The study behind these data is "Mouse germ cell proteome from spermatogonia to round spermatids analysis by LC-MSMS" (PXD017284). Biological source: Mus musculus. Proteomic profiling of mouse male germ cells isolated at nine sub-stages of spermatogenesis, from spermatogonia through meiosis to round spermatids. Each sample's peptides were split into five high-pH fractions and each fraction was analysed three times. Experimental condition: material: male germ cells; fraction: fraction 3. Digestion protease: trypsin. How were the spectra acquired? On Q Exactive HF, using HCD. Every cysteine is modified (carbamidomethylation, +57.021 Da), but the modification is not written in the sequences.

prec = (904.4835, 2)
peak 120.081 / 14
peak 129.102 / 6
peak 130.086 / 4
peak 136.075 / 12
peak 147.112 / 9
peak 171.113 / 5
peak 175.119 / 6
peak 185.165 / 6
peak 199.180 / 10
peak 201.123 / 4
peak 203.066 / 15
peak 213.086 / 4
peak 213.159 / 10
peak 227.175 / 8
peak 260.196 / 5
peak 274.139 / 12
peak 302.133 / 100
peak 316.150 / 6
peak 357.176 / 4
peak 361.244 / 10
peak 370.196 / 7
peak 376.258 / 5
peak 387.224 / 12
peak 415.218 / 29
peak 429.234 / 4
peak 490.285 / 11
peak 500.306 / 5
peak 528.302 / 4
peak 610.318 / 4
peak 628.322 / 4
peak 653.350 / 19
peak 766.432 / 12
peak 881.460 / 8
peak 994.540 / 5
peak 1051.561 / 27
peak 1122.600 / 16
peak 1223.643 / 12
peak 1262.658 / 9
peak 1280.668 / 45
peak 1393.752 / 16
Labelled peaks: 147.112 y1 +K, 260.196 y2 +L, 361.244 y3 +T, 490.285 y4 +E, 653.350 y5 +Y, 766.432 y6 +I, 881.460 y7 +D, 994.540 y8 +L, 1051.561 y9 +G, 1122.600 y10 +A, 1223.643 y11 +T, 1280.668 y12 +G, 1393.752 y13 +L, 203.066 b2 +SD, 302.133 b3 +V, 415.218 b4 +L, 528.302 b5 +L, 129.102 y1-H2O, 130.086 y1-NH3, 1262.658 y12-H2O, 274.139 a3, 387.224 a4, 500.306 a5, 171.113 internal LG, 185.165 internal VL-CO, 199.180 internal LL-CO, 213.159 internal VL, 227.175 internal LL, 357.176 internal AGLD, 136.075 imm Y
Likeliest peptide: SDVLLGTAGLDIYETLK
Reliability: 99%
Modifications: none
Elemental formula: C81H134N18O28
Theoretical neutral mass: 1806.9615 Da
Error: -5.0 ppm
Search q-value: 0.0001
Organism: Mus musculus
Order not shown by the fragments: S1-D2